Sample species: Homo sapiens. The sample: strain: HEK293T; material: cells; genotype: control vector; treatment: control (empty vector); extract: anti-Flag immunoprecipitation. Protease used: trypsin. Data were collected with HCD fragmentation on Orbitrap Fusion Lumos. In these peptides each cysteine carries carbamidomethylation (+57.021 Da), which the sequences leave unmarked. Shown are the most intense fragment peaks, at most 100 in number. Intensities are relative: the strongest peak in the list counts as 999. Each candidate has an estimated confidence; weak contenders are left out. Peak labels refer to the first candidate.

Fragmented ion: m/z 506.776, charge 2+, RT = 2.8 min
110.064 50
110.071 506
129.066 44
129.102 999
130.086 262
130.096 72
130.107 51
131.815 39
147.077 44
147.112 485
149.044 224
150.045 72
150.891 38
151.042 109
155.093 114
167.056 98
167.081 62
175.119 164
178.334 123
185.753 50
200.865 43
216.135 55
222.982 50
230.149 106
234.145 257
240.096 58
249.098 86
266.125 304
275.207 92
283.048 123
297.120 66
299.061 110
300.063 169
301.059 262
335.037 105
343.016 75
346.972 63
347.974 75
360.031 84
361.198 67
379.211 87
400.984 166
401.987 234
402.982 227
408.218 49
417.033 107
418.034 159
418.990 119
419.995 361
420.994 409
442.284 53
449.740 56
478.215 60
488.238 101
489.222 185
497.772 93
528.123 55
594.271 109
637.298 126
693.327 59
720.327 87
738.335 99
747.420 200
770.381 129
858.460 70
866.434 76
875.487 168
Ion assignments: y1 +K at 147.112 | y2 +K at 275.207 | y6 at 747.420 | y7 +Q at 875.487 | b2 +HQ at 266.125 | b3 +L at 379.211 | b5 +EE at 637.298 | b6 +T at 738.335 | b7 +K at 866.434 | y1-H2O at 129.102 | y1-NH3 at 130.086 | y7-NH3 at 858.460 | b2-NH3 at 249.098 | b3-H2O at 361.198 | b6-H2O at 720.327 | prec-H2O(2+) at 497.772 | Imm-H at 110.071 | y1-H2O M+1 at 130.107
Candidate sequences:
- HQLEETKK (prob. 0.99)
Monoisotopic mass: 1011.5349 Da; Share of listed intensity explained: 41%; Precursor neutral mass: 1011.537 Da; Residues the ladder does not order: none